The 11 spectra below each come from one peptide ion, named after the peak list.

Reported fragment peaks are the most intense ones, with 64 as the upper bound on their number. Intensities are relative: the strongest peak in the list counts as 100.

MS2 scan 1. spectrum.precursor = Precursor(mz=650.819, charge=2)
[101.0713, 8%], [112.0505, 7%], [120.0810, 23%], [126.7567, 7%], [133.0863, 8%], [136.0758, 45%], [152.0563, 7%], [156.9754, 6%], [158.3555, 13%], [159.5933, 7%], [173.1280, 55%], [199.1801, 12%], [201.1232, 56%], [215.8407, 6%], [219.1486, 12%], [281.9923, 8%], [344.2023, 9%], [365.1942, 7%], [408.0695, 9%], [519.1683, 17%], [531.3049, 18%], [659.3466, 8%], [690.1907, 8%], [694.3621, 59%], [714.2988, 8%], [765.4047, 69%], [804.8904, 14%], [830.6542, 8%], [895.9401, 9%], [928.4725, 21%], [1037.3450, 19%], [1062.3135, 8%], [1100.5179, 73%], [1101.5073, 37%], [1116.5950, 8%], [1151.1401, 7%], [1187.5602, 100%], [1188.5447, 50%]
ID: ISGDYAYGWLR
How sure: confident
Ion assignments:
531.3049	y4+
694.3621	y5+
765.4047	y6+
928.4725	y7+
1100.5179	y9+
1187.5602	y10+
201.1232	b2+
173.1280	a2+
136.0758	imm(Y)

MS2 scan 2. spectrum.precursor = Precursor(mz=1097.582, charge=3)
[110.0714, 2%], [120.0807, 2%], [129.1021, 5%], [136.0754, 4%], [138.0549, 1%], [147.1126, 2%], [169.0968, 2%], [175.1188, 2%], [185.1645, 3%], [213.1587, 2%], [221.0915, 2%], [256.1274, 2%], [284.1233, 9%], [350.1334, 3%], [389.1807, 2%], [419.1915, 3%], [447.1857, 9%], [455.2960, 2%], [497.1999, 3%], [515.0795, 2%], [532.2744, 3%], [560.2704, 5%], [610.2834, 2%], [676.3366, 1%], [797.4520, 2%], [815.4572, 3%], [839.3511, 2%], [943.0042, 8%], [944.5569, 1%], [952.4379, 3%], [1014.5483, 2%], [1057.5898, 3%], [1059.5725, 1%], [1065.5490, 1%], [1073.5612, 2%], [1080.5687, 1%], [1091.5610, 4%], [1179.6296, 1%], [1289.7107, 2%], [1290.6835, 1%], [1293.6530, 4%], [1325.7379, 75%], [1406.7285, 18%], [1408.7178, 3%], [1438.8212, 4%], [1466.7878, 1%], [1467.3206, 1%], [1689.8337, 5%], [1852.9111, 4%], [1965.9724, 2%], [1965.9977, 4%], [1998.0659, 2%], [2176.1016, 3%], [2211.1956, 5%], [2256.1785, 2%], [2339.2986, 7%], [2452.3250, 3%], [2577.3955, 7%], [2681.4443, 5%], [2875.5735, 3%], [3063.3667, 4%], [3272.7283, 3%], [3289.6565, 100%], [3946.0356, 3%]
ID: GYEFINDIKGGVIPGEYIPAVDKGIQEQLK
How sure: probable
Ion assignments:
147.1126	y1+
815.4572	y7+
1325.7379	y12+
1438.8212	y13+
943.0042	y17++
1998.0659	y18+
2211.1956	y21+
2339.2986	y22+
2681.4443	y25+
221.0915	b2+
350.1334	b3+
497.1999	b4+
610.2834	b5+
839.3511	b7+
952.4379	b8+
1293.6530	b12+
1406.7285	b13+
1689.8337	b16+
1852.9111	b17+
1965.9977	b18+
129.1021	y1-H2O+
797.4520	y7-H2O+
560.2704	b10-H2O++
1091.5610	precursor-H2O+++
169.0968	internal-PA
185.1645	internal-VI-CO
213.1587	internal-VI
284.1233	internal-PGE
447.1857	internal-PGEY
120.0807	imm(F)
136.0754	imm(Y)

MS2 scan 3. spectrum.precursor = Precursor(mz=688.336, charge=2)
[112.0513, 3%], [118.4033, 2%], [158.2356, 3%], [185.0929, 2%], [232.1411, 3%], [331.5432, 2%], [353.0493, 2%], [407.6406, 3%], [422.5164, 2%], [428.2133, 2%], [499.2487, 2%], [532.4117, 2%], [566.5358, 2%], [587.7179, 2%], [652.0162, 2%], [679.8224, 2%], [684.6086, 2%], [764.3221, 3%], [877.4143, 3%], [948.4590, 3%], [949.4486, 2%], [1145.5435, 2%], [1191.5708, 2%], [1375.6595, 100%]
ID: SPSGVALEC(cam)KDGR
How sure: probable
Ion assignments:
232.1411	y2+
764.3221	y6+
877.4143	y7+
948.4590	y8+
1191.5708	y11+
185.0929	b2+
428.2133	b5+
499.2487	b6+
679.8224	precursor-NH3++
1375.6595	precursor+

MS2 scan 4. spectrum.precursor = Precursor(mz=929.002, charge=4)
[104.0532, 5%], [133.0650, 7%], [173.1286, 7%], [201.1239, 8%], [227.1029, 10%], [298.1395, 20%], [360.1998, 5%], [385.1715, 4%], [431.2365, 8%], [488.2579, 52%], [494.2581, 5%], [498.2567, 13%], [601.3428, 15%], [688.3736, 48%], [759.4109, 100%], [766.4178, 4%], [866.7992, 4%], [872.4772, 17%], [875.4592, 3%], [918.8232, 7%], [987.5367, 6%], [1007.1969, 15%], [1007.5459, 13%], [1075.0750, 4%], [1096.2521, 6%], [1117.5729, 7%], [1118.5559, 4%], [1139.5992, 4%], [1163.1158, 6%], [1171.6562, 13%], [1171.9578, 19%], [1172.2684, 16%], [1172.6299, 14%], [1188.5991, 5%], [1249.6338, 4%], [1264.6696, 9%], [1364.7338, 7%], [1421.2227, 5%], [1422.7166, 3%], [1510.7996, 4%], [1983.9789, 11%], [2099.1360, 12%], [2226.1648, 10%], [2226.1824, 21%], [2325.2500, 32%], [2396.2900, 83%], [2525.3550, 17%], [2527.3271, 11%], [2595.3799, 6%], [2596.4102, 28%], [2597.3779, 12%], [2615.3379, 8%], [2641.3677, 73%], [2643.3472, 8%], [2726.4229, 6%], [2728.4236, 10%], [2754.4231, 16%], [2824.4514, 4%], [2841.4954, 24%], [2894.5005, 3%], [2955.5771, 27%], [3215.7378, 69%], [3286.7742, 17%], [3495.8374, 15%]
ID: ISPEAPVPVVKVNTIEERPGGAANVAMNIASLGANAR
How sure: probable
Ion assignments:
360.1998	y3+
431.2365	y4+
488.2579	y5+
601.3428	y6+
688.3736	y7+
759.4109	y8+
1117.5729	y11+
3215.7378	y32+
3286.7742	y33+
1096.2521	y33+++
201.1239	b2+
498.2567	b5+
2525.3550	b25+
2596.4102	b26+
2841.4954	b28+
3495.8374	y35-NH3+
2824.4514	b28-NH3+
173.1286	a2+
227.1029	internal-PE
298.1395	internal-PEA
385.1715	internal-SPEA
494.2581	internal-PEAPV
104.0532	imm(M)

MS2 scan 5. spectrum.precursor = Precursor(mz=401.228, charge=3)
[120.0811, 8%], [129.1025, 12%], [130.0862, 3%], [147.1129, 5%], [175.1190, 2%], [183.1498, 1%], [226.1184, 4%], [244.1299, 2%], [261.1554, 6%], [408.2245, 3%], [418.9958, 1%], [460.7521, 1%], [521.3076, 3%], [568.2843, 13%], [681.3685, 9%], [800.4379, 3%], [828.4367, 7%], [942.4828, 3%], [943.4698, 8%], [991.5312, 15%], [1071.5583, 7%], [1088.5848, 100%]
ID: LPARQDLFNK
How sure: confident
Ion assignments:
147.1129	y1+
261.1554	y2+
408.2245	y3+
521.3076	y4+
460.7521	y7++
991.5312	y8+
1088.5848	y9+
681.3685	b6+
129.1025	y1-H2O+
130.0862	y1-NH3+
244.1299	y2-NH3+
1071.5583	y9-NH3+
183.1498	a2+
568.2843	internal-PARQD
120.0811	imm(F)

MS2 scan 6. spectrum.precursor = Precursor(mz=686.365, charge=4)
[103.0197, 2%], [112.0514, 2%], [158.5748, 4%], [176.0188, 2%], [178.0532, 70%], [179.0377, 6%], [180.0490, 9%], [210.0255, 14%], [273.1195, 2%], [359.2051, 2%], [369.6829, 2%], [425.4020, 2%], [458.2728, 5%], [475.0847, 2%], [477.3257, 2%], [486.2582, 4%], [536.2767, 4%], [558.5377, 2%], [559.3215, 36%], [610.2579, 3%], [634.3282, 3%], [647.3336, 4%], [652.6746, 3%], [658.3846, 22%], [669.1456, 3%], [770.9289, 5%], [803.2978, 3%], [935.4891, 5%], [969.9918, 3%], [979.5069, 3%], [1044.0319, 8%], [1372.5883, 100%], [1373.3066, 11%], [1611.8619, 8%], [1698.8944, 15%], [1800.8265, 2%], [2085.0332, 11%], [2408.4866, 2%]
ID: QGNTRFSPGQRVVLASNGSQVTVSPR
How sure: probable
Ion assignments:
359.2051	y3+
458.2728	y4+
559.3215	y5+
658.3846	y6+
770.9289	b14++
1611.8619	b15+
1698.8944	b16+
935.4891	b18++
2085.0332	b20+
969.9918	b19-H2O++
273.1195	internal-GNT

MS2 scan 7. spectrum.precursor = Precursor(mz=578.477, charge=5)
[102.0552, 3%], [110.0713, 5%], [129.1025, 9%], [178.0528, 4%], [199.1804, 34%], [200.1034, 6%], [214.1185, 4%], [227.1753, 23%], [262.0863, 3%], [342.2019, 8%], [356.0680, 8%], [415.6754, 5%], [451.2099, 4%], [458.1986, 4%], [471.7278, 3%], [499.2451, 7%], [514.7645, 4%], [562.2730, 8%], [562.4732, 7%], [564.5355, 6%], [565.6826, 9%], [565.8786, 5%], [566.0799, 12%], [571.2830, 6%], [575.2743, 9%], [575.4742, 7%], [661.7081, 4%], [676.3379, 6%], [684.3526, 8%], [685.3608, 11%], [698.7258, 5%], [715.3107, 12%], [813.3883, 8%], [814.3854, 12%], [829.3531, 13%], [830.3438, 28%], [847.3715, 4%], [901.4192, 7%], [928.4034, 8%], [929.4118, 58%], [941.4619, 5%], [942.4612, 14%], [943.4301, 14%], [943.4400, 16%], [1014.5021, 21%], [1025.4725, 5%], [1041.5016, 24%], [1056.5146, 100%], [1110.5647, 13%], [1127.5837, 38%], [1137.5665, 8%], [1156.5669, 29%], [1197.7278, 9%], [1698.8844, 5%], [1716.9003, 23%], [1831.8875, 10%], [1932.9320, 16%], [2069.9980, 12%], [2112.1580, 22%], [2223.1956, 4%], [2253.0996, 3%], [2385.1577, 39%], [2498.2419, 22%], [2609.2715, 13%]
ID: M(ox)NELMALHTGQSLEQIERDTERDR
How sure: probable
Ion assignments:
676.3379	y5+
1831.8875	y15+
1932.9320	y16+
2069.9980	y17+
2385.1577	y20+
2498.2419	y21+
262.0863	b2+
2609.2715	y22-H2O+
565.6826	precursor-CH4SO^5
102.0552	imm(E)
110.0713	imm(H)
565.8786	precursor-CH4SO^5 isotope
566.0799	precursor-CH4SO^5 2nd isotope

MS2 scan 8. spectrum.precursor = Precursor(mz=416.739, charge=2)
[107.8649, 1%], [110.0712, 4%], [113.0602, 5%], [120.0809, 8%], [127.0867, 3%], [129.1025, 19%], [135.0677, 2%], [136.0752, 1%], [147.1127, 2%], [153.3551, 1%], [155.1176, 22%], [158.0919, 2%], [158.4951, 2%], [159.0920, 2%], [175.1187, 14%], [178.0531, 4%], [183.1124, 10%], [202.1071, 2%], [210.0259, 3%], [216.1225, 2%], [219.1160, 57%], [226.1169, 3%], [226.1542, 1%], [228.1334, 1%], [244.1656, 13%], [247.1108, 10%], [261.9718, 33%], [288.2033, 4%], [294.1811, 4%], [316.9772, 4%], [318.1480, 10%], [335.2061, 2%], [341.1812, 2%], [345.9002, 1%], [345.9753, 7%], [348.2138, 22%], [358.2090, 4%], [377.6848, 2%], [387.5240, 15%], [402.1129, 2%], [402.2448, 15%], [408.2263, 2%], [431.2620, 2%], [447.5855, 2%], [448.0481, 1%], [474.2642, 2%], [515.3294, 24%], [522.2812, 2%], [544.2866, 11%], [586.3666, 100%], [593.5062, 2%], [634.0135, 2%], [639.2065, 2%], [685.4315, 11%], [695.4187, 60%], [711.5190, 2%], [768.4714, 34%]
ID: M(ox)VALNLR
How sure: confident
Ion assignments:
175.1187	y1+
288.2033	y2+
402.2448	y3+
515.3294	y4+
586.3666	y5+
685.4315	y6+
247.1108	b2+
318.1480	b3+
158.0919	y1-NH3+
183.1124	b2-CH4SO+
219.1160	a2+
408.2263	precursor-NH3++
228.1334	internal-LN

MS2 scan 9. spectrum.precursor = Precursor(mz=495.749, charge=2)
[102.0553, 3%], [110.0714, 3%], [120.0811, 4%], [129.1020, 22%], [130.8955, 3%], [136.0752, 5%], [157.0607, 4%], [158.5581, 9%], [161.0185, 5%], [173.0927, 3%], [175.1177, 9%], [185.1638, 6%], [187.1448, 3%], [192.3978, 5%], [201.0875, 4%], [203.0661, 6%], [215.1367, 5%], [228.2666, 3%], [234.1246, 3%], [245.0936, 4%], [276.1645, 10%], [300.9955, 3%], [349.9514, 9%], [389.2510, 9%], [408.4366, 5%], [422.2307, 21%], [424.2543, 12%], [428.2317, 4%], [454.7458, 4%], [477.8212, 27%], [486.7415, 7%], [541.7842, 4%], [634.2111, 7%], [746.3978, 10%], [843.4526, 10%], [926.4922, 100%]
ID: M(ox)PEDLLTR
How sure: confident
Ion assignments:
175.1177	y1+
276.1645	y2+
389.2510	y3+
746.3978	y6+
843.4526	y7+
422.2307	y7++
245.0936	b2+
486.7415	precursor-H2O++
102.0553	imm(E)

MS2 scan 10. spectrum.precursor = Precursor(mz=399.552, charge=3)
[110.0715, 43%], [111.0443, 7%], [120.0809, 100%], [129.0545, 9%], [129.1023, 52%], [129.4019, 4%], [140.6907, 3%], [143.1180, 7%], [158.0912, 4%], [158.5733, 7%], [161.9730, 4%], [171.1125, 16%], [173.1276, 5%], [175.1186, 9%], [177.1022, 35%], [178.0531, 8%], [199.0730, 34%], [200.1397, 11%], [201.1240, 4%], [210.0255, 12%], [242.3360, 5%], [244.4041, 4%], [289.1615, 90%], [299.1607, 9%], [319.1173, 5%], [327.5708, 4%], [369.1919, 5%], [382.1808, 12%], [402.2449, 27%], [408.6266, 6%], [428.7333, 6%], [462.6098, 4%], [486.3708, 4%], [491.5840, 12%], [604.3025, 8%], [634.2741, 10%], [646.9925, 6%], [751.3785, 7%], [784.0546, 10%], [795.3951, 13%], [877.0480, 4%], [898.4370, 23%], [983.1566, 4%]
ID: VAKFFSDIGGR
How sure: confident
Ion assignments:
175.1186	y1+
289.1615	y3+
402.2449	y4+
604.3025	y6+
751.3785	y7+
898.4370	y8+
171.1125	b2+
795.3951	b7+
158.0912	y1-NH3+
143.1180	a2+
200.1397	internal-AK
120.0809	imm(F)

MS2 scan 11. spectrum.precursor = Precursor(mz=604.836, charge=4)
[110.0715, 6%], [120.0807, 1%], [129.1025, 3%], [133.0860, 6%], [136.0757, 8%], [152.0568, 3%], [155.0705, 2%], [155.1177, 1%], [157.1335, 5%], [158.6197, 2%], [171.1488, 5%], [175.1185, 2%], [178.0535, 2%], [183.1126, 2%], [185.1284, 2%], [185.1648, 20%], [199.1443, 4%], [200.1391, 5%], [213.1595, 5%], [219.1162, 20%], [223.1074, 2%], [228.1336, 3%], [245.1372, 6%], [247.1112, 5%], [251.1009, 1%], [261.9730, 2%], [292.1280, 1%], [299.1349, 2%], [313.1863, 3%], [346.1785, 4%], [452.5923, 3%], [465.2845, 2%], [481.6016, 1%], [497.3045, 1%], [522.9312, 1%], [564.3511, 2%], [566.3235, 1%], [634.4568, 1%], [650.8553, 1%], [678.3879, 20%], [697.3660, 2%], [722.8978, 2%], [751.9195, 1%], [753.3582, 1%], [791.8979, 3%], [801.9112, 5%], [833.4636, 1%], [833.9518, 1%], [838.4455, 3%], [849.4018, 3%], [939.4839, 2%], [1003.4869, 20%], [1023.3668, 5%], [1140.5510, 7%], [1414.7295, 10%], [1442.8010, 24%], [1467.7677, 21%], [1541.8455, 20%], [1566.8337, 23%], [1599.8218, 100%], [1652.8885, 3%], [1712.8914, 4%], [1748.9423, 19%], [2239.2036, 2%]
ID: VVNIASYQVSPNDVVSIREKAK
How sure: probable
Ion assignments:
678.3879	y12++
452.5923	y12+++
1442.8010	y13+
481.6016	y13+++
1541.8455	y14+
199.1443	b2+
313.1863	b3+
497.3045	b5+
129.1025	y1-H2O+
200.1391	y2-H2O+
1652.8885	y15-NH3+
566.3235	b6-H2O+
171.1488	a2+
299.1349	internal-SPN
136.0757	imm(Y)

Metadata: Material from Escherichia coli was analysed. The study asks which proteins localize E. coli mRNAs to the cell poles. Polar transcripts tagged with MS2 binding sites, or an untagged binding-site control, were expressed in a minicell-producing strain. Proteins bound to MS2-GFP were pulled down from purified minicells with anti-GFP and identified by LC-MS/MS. Digested with trypsin. Spectrometer: Q Exactive Plus. Multiply charged fragments may be listed at their singly charged m/z, since the data were charge-deconvoluted.